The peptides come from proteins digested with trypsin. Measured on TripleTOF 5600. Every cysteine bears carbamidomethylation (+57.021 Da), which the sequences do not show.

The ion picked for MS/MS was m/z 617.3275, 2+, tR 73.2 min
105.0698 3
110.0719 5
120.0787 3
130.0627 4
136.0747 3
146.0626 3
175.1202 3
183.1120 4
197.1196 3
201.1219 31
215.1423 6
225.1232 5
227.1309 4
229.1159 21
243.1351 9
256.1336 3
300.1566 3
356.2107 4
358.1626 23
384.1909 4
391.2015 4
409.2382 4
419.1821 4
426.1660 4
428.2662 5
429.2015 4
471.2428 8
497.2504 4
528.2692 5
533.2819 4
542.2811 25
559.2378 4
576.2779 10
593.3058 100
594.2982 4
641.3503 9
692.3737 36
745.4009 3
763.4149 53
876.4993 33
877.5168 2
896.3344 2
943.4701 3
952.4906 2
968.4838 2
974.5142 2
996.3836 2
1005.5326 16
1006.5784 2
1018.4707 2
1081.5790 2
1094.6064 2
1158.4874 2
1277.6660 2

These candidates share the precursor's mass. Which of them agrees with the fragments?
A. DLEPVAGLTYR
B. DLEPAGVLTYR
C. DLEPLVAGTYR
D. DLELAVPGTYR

Answer: D
Ion types: b and y; matched: 5 for A, 5 for B, 5 for C and 11 for D.

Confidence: 99%
Explained peaks: 175.1202 (y1); 593.3058 (y5); 692.3737 (y6); 763.4149 (y7); 876.4993 (y8); 1005.5326 (y9); 229.1159 (b2); 358.1626 (b3); 471.2428 (b4); 542.2811 (b5); 641.3503 (b6); 576.2779 (y5-NH3); 745.4009 (y7-H2O); 201.1219 (a2); 225.1232 (int(LE-H2O)); 243.1351 (int(LE)); 136.0747 (Imm-Y)